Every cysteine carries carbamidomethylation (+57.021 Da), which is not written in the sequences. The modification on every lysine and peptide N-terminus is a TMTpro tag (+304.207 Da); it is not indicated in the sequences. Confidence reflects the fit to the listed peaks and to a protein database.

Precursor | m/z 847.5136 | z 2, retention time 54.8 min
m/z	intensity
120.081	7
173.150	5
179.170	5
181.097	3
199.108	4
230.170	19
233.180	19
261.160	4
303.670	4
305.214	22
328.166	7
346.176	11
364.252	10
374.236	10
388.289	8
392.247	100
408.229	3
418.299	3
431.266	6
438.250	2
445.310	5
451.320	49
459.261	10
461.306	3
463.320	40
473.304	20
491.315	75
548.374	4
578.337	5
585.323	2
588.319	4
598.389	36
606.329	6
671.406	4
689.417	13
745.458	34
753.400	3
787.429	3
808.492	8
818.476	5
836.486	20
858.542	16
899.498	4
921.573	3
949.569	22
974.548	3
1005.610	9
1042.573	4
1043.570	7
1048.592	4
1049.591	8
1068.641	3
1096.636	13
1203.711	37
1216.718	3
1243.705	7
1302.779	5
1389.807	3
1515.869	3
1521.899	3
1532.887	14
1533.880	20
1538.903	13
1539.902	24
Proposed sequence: SVPTFLFFK (firm, 99%)
Modified residues: only the fixed ones | Calculated mass: 1693.0100 Da | Mass error: +1.6 ppm | Measured neutral mass: 1693.013 Da | Peptide ends: one end was not made by the enzyme | Stretches of unproven order: P3-T4
Peak assignments:
120.081	7	imm(F)
173.150	5	none
179.170	5	none
181.097	3	internal PT-H2O
199.108	4	internal PT
230.170	19	none
233.180	19	none
261.160	4	internal FL
303.670	4	none
305.214	22	tag ion
328.166	7	internal PTF-H2O
346.176	11	internal PTF
364.252	10	a1
374.236	10	none
388.289	8	none
392.247	100	b1
408.229	3	internal FLF
418.299	3	none
431.266	6	none
438.250	2	none
445.310	5	none
451.320	49	y1
459.261	10	internal PTFL
461.306	3	none
463.320	40	a2
473.304	20	b2-H2O
491.315	75	b2
548.374	4	none
578.337	5	none
585.323	2	none
588.319	4	none
598.389	36	y2
606.329	6	internal PTFLF
671.406	4	b4-H2O
689.417	13	b4
745.458	34	y3
753.400	3	internal PTFLFF
787.429	3	none
808.492	8	a5
818.476	5	b5-H2O
836.486	20	b5
858.542	16	y4
899.498	4	none
921.573	3	a6
949.569	22	b6
974.548	3	none
1005.610	9	y5
1042.573	4	none
1043.570	7	none
1048.592	4	none
1049.591	8	none
1068.641	3	a7
1096.636	13	b7
1203.711	37	y7
1216.718	3	none
1243.705	7	b8
1302.779	5	y8
1389.807	3	none
1515.869	3	none
1521.899	3	none
1532.887	14	none
1533.880	20	none
1538.903	13	none
1539.902	24	none

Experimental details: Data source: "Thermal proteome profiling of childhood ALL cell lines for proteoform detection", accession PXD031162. The sample is from Homo sapiens. Conditions of this sample: material: cells; health: childhood B cell precursor acute lymphoblastic leukemia; extract: soluble protein after heat treatment; fraction: 56. The protease used was trypsin. Instrument = Q Exactive HF; fragmentation = HCD.